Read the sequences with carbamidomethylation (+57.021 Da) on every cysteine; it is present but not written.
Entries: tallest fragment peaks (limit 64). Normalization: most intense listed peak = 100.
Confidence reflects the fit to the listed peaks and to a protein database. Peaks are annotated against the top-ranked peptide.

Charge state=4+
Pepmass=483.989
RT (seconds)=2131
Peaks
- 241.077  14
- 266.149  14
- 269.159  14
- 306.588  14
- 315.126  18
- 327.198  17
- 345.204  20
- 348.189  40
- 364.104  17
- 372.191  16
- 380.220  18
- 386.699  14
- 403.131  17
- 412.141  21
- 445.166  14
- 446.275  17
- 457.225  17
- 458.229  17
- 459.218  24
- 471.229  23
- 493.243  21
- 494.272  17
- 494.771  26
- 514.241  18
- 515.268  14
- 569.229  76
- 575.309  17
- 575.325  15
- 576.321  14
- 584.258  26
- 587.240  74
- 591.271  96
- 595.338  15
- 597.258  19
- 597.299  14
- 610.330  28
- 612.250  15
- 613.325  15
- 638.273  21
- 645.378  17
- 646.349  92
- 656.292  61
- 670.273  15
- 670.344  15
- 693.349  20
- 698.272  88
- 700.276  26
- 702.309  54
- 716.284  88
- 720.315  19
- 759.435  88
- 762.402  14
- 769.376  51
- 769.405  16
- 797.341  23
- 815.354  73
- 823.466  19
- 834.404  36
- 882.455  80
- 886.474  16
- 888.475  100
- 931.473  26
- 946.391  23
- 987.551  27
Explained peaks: {"y4": 446.275, "y5 +E": 575.309, "y6 +A": 646.349, "y7 +L": 759.435, "y7^2": 380.220, "y8 +E": 888.475, "y9 +V": 987.551, "y9^2": 494.272, "b5": 587.240, "b6 +E": 716.284, "b7 +V": 815.354, "b8 +M": 946.391, "b2-18": 241.077, "b5-18": 569.229, "b6-18": 698.272, "b7-18": 797.341}
Ranking:
#1 EERGDEVMVELAENGKK: secure, 99%
Elemental formula: C79H133N23O31S
Calculated monoisotopic mass: 1931.9259 Da
Bond coverage: 9 of 16
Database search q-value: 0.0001
Organism: Homo sapiens
Neutral mass: 1931.927 Da
Residues the ladder does not order: E1-D5, N14-K17

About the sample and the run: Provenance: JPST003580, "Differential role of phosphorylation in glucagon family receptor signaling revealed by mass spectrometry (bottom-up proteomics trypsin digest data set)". Derived from Homo sapiens. Experimental condition: strain: FreeStyle 293-F; material: cells; treatment: vehicle (DMSO); time: 10 min. Digested with trypsin.